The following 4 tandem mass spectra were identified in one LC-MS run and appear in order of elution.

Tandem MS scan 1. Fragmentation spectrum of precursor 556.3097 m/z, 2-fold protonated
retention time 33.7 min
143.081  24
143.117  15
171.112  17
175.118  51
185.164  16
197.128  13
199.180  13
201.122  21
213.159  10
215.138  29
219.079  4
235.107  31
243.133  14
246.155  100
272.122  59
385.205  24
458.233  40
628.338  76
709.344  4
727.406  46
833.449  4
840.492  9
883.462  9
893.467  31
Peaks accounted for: 143.081 [b2]; 143.117 [int VA-CO]; 171.112 [int VA]; 175.118 [y1]; 185.164 [int LV-CO]; 197.128 [int VP]; 213.159 [int LV]; 215.138 [int EL-CO]; 243.133 [int EL]; 246.155 [y2]; 272.122 [b3]; 385.205 [b4]; 458.233 [y4]; 628.338 [y6]; 727.406 [y7]; 840.492 [y8]
Matches:
  AAELVAVPDAR (secure, 99%)

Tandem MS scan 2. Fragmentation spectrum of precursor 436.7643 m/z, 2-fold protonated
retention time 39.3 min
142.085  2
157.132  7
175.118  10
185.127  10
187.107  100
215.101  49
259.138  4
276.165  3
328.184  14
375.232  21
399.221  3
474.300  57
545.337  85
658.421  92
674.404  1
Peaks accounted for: 157.132 [int LA-CO]; 175.118 [y1]; 185.127 [int LA]; 187.107 [a2]; 215.101 [b2]; 259.138 [y2-NH3]; 276.165 [y2]; 328.184 [b3]; 375.232 [y3]; 399.221 [b4]; 474.300 [y4]; 545.337 [y5]; 658.421 [y6]
Matches:
  DVLAVVTR (probable, 95%)

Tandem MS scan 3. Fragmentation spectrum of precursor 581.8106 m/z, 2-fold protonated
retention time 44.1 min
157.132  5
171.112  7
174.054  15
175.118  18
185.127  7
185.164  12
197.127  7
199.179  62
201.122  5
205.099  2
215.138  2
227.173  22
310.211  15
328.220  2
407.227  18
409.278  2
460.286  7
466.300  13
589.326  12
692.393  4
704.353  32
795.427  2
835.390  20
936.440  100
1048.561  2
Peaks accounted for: 157.132 [int AL-CO]; 175.118 [y1]; 185.127 [int AL]; 197.127 [int IT-H2O]; 199.179 [a2]; 215.138 [int IT]; 227.173 [b2]; 310.211 [b3-H2O]; 328.220 [b3]; 460.286 [y4]; 589.326 [y5]; 704.353 [y6]; 835.390 [y7]; 936.440 [y8]
Matches:
  LITMDEALTR (secure, 99%)

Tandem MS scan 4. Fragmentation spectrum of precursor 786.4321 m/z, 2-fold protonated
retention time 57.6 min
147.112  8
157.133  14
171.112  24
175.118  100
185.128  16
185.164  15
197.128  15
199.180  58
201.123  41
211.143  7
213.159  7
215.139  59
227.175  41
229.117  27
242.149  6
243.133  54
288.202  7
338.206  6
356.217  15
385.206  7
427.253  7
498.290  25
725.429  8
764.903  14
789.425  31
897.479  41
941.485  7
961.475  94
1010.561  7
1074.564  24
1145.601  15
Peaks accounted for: 157.133 [int LA-CO]; 171.112 [int IG]; 175.118 [y1]; 185.128 [int LA]; 185.164 [int VL-CO]; 199.180 [int LL-CO]; 213.159 [int VL]; 215.139 [a2]; 227.175 [int LL]; 242.149 [int AIG]; 243.133 [b2]; 338.206 [b3-H2O]; 356.217 [b3]; 427.253 [b4]; 498.290 [b5]; 725.429 [y7-CH4SO]; 789.425 [y7]; 897.479 [y9-CH4SO]; 961.475 [y9]; 1010.561 [y10-CH4SO]; 1074.564 [y10]; 1145.601 [y11]
Matches:
  ELLAAIGDSPAVLM[+15.9949]R (probable, 90%)

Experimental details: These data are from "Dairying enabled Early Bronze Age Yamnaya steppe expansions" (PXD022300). Ancient dental calculus from individuals of the western Eurasian steppe, from the Eneolithic to the Late Bronze Age, was analysed by shotgun palaeoproteomics. The aim was to detect dietary milk proteins and their animal source, and to test whether dairying began at the start of the Early Bronze Age. Each run is one individual's calculus extract. The sample: organism: Homo sapiens; material: dental calculus (ancient). Digestion protease: trypsin. Spectrometer: Q Exactive HF.